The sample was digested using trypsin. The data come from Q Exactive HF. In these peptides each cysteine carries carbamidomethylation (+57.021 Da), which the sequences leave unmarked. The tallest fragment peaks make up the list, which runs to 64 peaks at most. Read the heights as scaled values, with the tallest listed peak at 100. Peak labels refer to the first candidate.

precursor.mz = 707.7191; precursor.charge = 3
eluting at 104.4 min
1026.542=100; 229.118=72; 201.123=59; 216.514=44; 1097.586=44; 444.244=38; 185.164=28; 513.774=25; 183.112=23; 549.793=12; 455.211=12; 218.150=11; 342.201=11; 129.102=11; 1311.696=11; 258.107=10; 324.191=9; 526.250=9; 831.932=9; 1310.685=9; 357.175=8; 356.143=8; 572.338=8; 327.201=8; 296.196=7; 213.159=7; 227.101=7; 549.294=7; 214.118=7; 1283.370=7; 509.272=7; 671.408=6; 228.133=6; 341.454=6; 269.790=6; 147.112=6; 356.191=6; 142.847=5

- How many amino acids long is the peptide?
  Length: 19 residues.

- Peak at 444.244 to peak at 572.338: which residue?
  The two peaks differ by 128.094; this matches lysine (K), residue mass 128.095.

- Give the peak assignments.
  147.112,y1 +K
218.150,y2 +A
444.244,y4 +PE
572.338,y5 +K
671.408,y6 +V
1026.542,y9 +PEE
513.774,y9(2+)
1097.586,y10 +A
549.294,y10(2+)
1310.685,y12 +NV
229.118,b2 +EV
342.201,b3 +I
129.102,y1-H2O
327.201,y6-H2O(2+)
831.932,y15-H2O(2+)
324.191,b3-H2O
201.123,a2
185.164,int. VI-CO
213.159,int. VI
214.118,int. NV
227.101,int. PE
228.133,int. LN
258.107,int. EQ
356.143,int. PEE
356.191,int. QLN
357.175,int. VEQ
455.211,int. PEEV
1311.696,y12 M+1

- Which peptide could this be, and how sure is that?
  EVIVEQLNVAPEEVKPEAK
Certainty: 99%

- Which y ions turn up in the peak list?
  y1, y2, y4, y5, y6, y9, y10 and y12.

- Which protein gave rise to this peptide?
  Acyl carrier protein (acpP, B9L7V8, Nautilia profundicola), residues 9 to 27.

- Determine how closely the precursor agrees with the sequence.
  The calculated value is m/z 707.7194, and the resulting error is -0.5 ppm.

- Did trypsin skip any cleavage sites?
  Count: 0.